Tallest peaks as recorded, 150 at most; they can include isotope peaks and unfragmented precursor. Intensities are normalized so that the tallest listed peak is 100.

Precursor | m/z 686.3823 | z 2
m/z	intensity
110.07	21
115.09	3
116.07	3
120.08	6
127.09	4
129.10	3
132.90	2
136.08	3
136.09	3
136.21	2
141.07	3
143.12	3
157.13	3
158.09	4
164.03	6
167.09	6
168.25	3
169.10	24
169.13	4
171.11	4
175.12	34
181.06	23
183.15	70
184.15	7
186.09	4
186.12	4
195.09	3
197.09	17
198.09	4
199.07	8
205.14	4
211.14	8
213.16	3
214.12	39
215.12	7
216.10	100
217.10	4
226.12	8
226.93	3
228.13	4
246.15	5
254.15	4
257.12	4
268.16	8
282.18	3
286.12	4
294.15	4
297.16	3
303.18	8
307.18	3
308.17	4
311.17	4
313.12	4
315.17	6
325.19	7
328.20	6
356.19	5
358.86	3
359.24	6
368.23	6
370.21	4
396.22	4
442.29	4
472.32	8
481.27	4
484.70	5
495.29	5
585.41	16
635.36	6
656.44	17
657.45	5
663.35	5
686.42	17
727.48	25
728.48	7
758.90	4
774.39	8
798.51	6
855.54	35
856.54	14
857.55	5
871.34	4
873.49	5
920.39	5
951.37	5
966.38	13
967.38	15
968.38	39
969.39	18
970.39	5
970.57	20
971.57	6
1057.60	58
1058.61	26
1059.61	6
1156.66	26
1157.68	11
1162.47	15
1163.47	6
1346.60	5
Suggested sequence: SQVSDGAAAILLAR, firm, 99%
Formula: C58H102N18O20
Theoretical neutral mass: 1370.7518 Da
Cleavages seen: 12 of 13
From protein: 3-ketoacyl-CoA thiolase, peroxisomal (ACAA1, P09110)
Position in protein: 276-289
Precursor neutral mass: 1370.750 Da
Fragment annotation:
- 158.09: y1-17
- 175.12: y1
- 198.09: b2-18
- 199.07: b2-17
- 214.12: int(AAA)
- 215.12: int(AAA) iso1
- 216.10: b2
- 217.10: b2 iso1
- 228.13: int(QV)
- 246.15: y2
- 297.16: b3-18
- 315.17: b3
- 359.24: y3
- 472.32: y4
- 585.41: y5
- 656.44: y6
- 657.45: y6 iso1
- 727.48: y7
- 728.48: y7 iso1
- 798.51: y8
- 855.54: y9
- 856.54: y9 iso1
- 970.57: y10
- 971.57: y10 iso1
- 1057.60: y11
- 1058.61: y11 iso1
- 1059.61: y11 iso2
- 1156.66: y12

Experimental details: The biological material was derived from Homo sapiens. Method used for fragmentation: HCD.